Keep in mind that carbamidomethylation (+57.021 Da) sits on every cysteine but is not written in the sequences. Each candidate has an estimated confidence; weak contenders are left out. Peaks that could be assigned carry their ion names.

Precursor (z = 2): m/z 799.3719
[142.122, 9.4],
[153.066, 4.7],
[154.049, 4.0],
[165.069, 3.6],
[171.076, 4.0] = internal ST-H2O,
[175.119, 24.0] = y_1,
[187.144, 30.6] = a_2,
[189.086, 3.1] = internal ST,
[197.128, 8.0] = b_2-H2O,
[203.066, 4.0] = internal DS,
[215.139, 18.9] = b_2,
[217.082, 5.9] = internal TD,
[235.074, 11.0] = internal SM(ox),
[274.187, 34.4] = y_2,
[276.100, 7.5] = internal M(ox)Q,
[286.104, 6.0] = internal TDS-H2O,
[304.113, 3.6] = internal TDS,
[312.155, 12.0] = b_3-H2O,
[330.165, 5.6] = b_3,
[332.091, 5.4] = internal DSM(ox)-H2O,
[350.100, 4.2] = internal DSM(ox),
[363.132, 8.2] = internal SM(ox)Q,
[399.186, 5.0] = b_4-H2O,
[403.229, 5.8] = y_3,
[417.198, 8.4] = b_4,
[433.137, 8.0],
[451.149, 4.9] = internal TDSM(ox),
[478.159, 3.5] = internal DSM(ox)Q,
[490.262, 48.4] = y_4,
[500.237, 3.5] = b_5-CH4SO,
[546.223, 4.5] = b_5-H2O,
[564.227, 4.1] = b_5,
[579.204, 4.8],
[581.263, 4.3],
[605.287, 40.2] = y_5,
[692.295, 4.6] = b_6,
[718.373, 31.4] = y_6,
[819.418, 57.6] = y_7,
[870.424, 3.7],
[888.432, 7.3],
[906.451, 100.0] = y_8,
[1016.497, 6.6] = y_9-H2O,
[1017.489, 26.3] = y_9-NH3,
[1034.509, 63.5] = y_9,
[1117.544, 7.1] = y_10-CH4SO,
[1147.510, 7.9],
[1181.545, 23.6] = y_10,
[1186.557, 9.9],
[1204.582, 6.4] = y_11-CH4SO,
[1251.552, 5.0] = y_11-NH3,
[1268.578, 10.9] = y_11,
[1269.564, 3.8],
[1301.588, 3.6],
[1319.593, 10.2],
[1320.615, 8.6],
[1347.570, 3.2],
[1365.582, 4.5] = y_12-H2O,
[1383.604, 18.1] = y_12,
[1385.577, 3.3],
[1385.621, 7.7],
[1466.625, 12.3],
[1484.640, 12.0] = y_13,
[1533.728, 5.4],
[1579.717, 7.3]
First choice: ITDSM(ox)QSTLDSEVR (99%)
Calculated monoisotopic mass: 1596.7301 Da
Explained intensity: 84%
Measured neutral mass: 1596.729 Da
Residues the ladder does not order: none

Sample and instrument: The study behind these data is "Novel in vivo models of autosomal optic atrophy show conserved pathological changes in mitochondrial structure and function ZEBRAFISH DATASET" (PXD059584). Taxon: Danio rerio. 25 larval heads lysed in LYSE buffer with beads and sonication; iST kit (PreOmics) digestion; C18 nano-LC (Ultimate 3000 RSLCnano) on Q Exactive, HCD; MaxQuant label-free quantification. Experimental condition: material: larval heads. Enzyme: trypsin. Acquisition was done on Q Exactive. Fragment m/z values are singly charged equivalents where a charge could be assigned, and as recorded otherwise.